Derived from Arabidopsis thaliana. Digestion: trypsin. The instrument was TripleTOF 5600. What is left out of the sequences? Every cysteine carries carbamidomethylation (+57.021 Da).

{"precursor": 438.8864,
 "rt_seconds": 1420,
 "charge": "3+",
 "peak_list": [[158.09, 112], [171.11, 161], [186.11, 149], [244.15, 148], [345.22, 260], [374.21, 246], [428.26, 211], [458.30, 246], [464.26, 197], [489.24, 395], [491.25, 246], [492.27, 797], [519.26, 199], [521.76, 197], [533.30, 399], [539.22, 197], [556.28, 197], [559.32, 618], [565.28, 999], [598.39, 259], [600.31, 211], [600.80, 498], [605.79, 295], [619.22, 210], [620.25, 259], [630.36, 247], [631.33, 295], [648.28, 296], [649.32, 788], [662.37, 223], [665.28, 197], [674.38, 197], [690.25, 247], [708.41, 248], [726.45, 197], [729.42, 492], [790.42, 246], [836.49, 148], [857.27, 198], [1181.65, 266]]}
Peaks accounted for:
y3 +GLR	345.22
y6 +AVM[+15.9949]	662.37
y7 +Q	790.42
y9(2+) +DH	521.76
y10(2+) +S	565.28
y11(2+) +A	600.80
y4-64	428.26
y10-18(2+)	556.28
Candidate sequences: {"NASDHQAVM[+15.9949]GLR": 0.98}
Calculated mass: 1313.6146 Da | Precursor error: +17.3 ppm | Share of listed intensity explained: 24% | Cleavages seen: 6 of 11 | Precursor neutral mass: 1313.637 Da